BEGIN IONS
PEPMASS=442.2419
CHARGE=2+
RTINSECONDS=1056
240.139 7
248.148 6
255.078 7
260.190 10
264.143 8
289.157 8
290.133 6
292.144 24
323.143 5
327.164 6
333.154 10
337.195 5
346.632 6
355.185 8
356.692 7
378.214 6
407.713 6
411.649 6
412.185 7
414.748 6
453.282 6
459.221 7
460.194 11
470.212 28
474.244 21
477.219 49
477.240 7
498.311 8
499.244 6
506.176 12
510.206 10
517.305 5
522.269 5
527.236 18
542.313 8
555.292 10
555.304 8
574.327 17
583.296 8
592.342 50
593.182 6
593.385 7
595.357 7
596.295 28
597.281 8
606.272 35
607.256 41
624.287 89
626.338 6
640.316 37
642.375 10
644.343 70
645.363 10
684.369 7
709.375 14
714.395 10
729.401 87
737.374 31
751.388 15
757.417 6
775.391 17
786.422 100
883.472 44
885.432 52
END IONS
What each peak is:
786.42	y7
624.29	b6
729.40	y6
592.34	y5
477.22	b5
883.47	precursor
607.26	b6-NH3
606.27	b6-H2O
737.37	b7
470.21	HGQF internal
596.30	a6
709.38	a7
460.19	b5-NH3
333.15	GQF internal
264.14	a3
356.69	y6-NH3++
323.14	HGQ internal
First choice: PGHGQFLK, 99%
Modifications: none | Elemental formula: C41H62N12O10 | Calculated monoisotopic mass: 882.4712 Da | Share of listed intensity explained: 54% | Backbone bonds with an ion: 6 of 7 | Protein: Inositol-1-monophosphatase (suhB, Q9A3D5) | Protein positions: 158-165 | Order taken from the database: G4-Q5

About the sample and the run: The sample was prepared from Caulobacter vibrioides NA1000. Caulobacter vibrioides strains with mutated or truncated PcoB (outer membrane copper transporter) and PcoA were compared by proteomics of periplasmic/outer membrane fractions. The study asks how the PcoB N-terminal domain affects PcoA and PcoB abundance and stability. Sample details: strain: NA1000; medium: PYE. The digesting enzyme was trypsin. The spectra were recorded on timsTOF Pro.